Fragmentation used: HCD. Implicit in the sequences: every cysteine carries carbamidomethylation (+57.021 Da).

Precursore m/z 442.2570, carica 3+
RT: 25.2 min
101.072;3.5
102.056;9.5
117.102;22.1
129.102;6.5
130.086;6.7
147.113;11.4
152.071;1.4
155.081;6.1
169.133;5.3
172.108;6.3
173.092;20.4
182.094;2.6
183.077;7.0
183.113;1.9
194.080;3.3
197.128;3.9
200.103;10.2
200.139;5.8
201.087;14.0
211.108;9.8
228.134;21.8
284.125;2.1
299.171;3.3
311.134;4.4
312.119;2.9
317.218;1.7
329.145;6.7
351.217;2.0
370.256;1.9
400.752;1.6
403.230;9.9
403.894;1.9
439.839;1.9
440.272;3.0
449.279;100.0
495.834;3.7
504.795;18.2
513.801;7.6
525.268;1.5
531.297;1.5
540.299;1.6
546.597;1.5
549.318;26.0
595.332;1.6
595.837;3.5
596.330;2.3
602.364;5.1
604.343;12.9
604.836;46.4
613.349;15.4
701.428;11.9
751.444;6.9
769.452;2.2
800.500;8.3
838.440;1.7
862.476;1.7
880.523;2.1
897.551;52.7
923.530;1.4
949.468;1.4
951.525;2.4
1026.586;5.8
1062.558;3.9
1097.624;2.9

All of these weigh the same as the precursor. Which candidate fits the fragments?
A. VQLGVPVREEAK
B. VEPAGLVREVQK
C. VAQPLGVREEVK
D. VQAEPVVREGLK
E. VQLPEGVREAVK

Result: D, VQAEPVVREGLK. Matched b and y ions by option: 5 for A, 3 for B, 6 for C, 17 for D and 10 for E.

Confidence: 99%
Assigned peaks:
147.11 → y(1)
317.22 → y(3)
602.36 → y(5)
701.43 → y(6)
351.22 → y(6) 2+
800.50 → y(7)
400.75 → y(7) 2+
897.55 → y(8)
449.28 → y(8) 2+
1026.59 → y(9)
513.80 → y(9) 2+
1097.62 → y(10)
549.32 → y(10) 2+
613.35 → y(11) 2+
228.13 → b(2)
299.17 → b(3)
525.27 → b(5)
129.10 → y(1)-H2O
130.09 → y(1)-NH3
880.52 → y(8)-NH3
440.27 → y(8)-H2O 2+
504.80 → y(9)-H2O 2+
604.34 → y(11)-H2O 2+
604.84 → y(11)-NH3 2+
211.11 → b(2)-NH3
862.48 → b(8)-NH3
200.14 → a(2)
169.13 → internal-PV-CO
172.11 → internal-QA-CO
173.09 → internal-AE-CO
183.08 → internal-AE-H2O
197.13 → internal-PV
200.10 → internal-QA
201.09 → internal-AE
311.13 → internal-QAE-H2O
329.15 → internal-QAE
101.07 → Q immonium
102.06 → E immonium